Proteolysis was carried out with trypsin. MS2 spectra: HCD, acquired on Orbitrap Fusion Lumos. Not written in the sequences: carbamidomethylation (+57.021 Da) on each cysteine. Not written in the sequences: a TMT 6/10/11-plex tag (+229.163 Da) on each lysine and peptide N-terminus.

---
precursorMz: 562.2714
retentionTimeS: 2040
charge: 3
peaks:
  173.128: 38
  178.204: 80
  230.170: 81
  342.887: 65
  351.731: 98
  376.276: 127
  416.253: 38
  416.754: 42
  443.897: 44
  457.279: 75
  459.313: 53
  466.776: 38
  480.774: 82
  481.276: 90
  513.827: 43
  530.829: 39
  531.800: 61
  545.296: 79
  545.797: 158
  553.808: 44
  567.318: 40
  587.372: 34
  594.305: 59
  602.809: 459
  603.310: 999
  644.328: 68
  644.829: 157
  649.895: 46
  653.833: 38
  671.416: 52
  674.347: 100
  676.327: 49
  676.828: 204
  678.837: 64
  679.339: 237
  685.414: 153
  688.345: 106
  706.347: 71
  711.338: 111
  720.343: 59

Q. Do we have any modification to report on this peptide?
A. Reportable modification: yes; oxidation on M7.

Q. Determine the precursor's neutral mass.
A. 1683.792 Da, found by subtracting 1.00728 from the m/z and multiplying the difference by 3.

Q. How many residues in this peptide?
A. The peptide has 10 residues.

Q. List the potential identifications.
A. KDEEEDM(+15.99)SLD
Estimated confidence: firm, 99%

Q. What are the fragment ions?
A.
- 602.81: b6 2+
- 351.73: b2 2+
- 481.28: b4 2+ isotope
- 480.77: b4 2+
- 230.17: whole tag
- 545.30: b5 2+
- 676.33: b7 2+
- 416.25: b3 2+